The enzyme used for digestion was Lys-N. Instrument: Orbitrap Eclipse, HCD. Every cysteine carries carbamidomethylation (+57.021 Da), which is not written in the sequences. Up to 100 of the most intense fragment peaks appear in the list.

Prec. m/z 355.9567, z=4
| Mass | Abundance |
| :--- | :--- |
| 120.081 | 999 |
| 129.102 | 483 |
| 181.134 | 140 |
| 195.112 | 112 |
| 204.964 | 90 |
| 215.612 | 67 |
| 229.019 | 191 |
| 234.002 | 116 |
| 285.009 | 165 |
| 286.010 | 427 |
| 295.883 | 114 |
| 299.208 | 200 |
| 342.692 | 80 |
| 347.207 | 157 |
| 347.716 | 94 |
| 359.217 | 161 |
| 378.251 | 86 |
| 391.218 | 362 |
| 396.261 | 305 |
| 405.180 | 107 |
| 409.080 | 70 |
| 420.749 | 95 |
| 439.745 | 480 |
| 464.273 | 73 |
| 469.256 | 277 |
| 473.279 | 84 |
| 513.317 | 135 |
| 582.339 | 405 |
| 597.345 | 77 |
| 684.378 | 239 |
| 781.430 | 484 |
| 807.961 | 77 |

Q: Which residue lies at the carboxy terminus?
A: Alanine [A].

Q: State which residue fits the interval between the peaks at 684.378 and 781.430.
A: A residue mass of 97.053, that of proline (P), matches the observed gap of 97.052.

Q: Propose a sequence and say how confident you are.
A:
  KAVPFPPSHRLTA, probability 99%

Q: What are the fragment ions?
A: 597.345 [y5] | 684.378 [y6] | 342.692 [y6++] | 781.430 [y7] | 391.218 [y7++] | 439.745 [y8++] | 299.208 [b3] | 396.261 [b4] | 378.251 [b4-H2O] | 195.112 [internal-PP] | 120.081 [Imm-F]